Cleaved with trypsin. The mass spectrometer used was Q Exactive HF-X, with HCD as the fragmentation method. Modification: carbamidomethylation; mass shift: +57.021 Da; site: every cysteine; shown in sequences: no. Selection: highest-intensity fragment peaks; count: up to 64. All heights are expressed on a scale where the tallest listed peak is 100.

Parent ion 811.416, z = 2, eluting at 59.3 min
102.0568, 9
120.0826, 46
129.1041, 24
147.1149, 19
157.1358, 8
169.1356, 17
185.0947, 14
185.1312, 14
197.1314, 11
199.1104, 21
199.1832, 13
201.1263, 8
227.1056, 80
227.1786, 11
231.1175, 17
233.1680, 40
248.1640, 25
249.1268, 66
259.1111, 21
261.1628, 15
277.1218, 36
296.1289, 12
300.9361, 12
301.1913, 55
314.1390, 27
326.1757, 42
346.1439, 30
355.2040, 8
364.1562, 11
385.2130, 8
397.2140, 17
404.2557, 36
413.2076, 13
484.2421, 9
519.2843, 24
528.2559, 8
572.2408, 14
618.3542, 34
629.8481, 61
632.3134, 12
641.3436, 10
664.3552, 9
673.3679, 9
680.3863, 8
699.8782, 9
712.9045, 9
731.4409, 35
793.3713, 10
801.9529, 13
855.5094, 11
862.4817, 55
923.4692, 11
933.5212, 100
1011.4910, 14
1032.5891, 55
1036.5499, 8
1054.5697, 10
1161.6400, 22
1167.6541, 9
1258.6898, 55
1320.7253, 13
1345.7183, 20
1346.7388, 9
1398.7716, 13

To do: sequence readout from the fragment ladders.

The precursor sits at m/z 811.416 with charge 2+, so the neutral mass is 1620.817 Da.

y series read C-terminus first; origin at water plus a proton (19.018):
y1 147.1149: +128.0971 = K
y2 248.1640: +101.0491 = T
y? 404.2557: +156.0917 = maybe R, or G + V; order not shown
y? 519.2843: +115.0286 = D
y? 618.3542: +99.0699 = V
y? 731.4409: +113.0867 = L/I
y? 862.4817: +131.0408 = M
y? 933.5212: +71.0395 = A
y? 1032.5891: +99.0679 = V
y? 1161.6400: +129.0509 = E
y? 1258.6898: +97.0498 = P
y? 1345.7183: +87.0285 = S
Difference between MH+ and the last y ion: 276.11 = maybe E + F; order not shown

b ladder from the N-terminus, baseline proton = 1.007:
b2 277.1218: +276.1145 = maybe E + F; order not shown
b3 364.1562: +87.0344 = S

The steps fix <gap 276.1145>SPEVAMLVD<gap 156.0917>TK, where a mass stands for residues that they leave open. L = Leu or Ile.

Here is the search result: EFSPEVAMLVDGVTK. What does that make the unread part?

Gap 276.1145 -> EF (276.111)
Gap 156.0917 -> GV (156.090)
Its calculated mass is 1620.807 Da, and the precursor gives 1620.817.

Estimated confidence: fairly high
Peak assignments:
- y9, 933.5212
- PE internal, 227.1056
- a2, 249.1268
- y12²⁺, 629.8481
- y10, 1032.5891
- y8, 862.4817
- y12, 1258.6898
- F immonium, 120.0826
- PEV internal, 326.1757
- b2, 277.1218
- y4, 404.2557
- y7, 731.4409
- y6, 618.3542
- b3-H2O, 346.1439
- SPE internal, 314.1390
- y2, 248.1640
- y5, 519.2843
- y1-H2O, 129.1041
- y11, 1161.6400
- b2-H2O, 259.1111
- PE-CO internal, 199.1104
- y13, 1345.7183
- y1, 147.1149
- PEVA internal, 397.2140
- b5-H2O, 572.2408
- SP internal, 185.0947
- SPEV internal, 413.2076
- SPE-H2O internal, 296.1289
- b3, 364.1562
- PEVAML internal, 641.3436
- a1, 102.0568
- y13-H2O²⁺, 664.3552
- y13²⁺, 673.3679
- LVDG internal, 385.2130
- PEVAM internal, 528.2559
- VT internal, 201.1263